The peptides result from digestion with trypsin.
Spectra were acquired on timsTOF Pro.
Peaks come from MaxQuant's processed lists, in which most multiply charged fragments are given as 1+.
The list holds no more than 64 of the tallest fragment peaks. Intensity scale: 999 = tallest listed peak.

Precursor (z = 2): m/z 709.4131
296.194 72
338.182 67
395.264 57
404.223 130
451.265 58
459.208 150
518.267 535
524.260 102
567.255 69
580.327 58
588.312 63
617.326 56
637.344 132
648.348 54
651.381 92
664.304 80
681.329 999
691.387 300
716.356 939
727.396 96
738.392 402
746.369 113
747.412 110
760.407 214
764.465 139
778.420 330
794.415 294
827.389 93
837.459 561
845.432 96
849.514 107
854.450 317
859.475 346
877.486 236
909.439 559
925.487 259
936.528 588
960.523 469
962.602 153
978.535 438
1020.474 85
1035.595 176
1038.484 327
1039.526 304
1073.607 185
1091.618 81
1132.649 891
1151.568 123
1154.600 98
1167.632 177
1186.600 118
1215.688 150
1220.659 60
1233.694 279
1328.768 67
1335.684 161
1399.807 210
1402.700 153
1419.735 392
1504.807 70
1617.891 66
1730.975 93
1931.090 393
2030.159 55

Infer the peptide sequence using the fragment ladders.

The precursor, m/z 709.4131 with charge state 2+, has neutral mass 1416.812 Da.

y series, read from the C-terminus, beginning at water plus a proton (19.018):
y2 338.182: +319.164 = a gap (could be R + Y, in either order)
y3 524.260: +186.078 = W
y4 637.344: +113.084 = L/I
y5 738.392: +101.048 = T
y6 837.459: +99.067 = V
y7 936.528: +99.069 = V
y8 1035.595: +99.067 = V
y9 1132.649: +97.054 = P
y10 1233.694: +101.045 = T
Difference between MH+ and the last y ion: 184.12 = a gap (could be A + L/I, in either order)

Partial sequence: <184.12>TPVVVTLW<319.164>. Any L could be I.

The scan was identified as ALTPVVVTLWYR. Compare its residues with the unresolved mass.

184.12: AL, 184.121 by calculation
319.164: YR, 319.164 by calculation
Total: 1416.813 Da calculated, 1416.812 Da from the precursor.

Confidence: high
Identified fragments: 1132.649 -> y9 | 936.528 -> y7 | 837.459 -> y6 | 738.392 -> y5 | 1233.694 -> y10 | 1035.595 -> y8 | 1215.688 -> y10-H2O | 637.344 -> y4 | 524.260 -> y3 | 296.194 -> int. PVV | 1328.768 -> y11-H2O | 338.182 -> y2 | 395.264 -> int. PVVV